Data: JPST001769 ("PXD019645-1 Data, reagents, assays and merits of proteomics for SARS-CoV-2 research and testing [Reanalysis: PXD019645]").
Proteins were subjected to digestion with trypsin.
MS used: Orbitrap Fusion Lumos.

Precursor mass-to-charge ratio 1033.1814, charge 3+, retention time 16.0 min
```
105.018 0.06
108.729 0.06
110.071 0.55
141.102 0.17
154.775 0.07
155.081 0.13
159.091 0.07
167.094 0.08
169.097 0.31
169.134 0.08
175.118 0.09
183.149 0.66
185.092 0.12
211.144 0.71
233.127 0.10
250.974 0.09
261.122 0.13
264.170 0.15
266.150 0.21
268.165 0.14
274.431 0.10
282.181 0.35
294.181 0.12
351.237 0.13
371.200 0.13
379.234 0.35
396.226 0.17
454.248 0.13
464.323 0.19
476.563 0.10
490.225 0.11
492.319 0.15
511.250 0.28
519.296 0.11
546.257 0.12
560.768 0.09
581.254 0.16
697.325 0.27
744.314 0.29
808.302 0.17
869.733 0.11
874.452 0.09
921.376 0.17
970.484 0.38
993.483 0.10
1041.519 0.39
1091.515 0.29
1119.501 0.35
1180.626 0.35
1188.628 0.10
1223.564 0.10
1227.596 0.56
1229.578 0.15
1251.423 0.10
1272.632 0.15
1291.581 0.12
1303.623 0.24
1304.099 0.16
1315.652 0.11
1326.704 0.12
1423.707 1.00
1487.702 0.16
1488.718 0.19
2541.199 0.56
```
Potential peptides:
1. LPAPLPGLQDGEVEGHPVWALIYYC(cam)M(ox)R: strong
Theoretical neutral mass: 3096.5201 Da; Precursor error: +0.7 ppm; Explained intensity: 49%; Bonds covered: 9 of 26; Order not fixed by the main ion series: L1-P2, P6-E12, V13-H16, P17-V18, W19-I22, Y23-M26
Marked peaks:
```
105.018 0.06 "none"
108.729 0.06 "none"
110.071 0.55 "Imm-H"
141.102 0.17 "none"
154.775 0.07 "none"
155.081 0.13 "none"
159.091 0.07 "Imm-W"
167.094 0.08 "none"
169.097 0.31 "none"
169.134 0.08 "none"
175.118 0.09 "y1"
183.149 0.66 "a2"
185.092 0.12 "none"
211.144 0.71 "b2"
233.127 0.10 "none"
250.974 0.09 "none"
261.122 0.13 "none"
264.170 0.15 "b3-H2O"
266.150 0.21 "internal PAP"
268.165 0.14 "internal LPG"
274.431 0.10 "none"
282.181 0.35 "b3"
294.181 0.12 "none"
351.237 0.13 "a4"
371.200 0.13 "none"
379.234 0.35 "b4"
396.226 0.17 "internal PGLQ"
454.248 0.13 "none"
464.323 0.19 "a5"
476.563 0.10 "none"
490.225 0.11 "none"
492.319 0.15 "b5"
511.250 0.28 "internal PGLQD"
519.296 0.11 "none"
546.257 0.12 "none"
560.768 0.09 "none"
581.254 0.16 "none"
697.325 0.27 "none"
744.314 0.29 "y5-CH4SO"
808.302 0.17 "y5"
869.733 0.11 "none"
874.452 0.09 "none"
921.376 0.17 "none"
970.484 0.38 "y7-CH4SO"
993.483 0.10 "none"
1041.519 0.39 "y8-CH4SO"
1091.515 0.29 "none"
1119.501 0.35 "none"
1180.626 0.35 "none"
1188.628 0.10 "b12"
1223.564 0.10 "none"
1227.596 0.56 "y9-CH4SO"
1229.578 0.15 "none"
1251.423 0.10 "none"
1272.632 0.15 "none"
1291.581 0.12 "y9"
1303.623 0.24 "y22(2+)"
1304.099 0.16 "none"
1315.652 0.11 "none"
1326.704 0.12 "none"
1423.707 1.00 "none"
1487.702 0.16 "y11"
1488.718 0.19 "none"
2541.199 0.56 "none"
```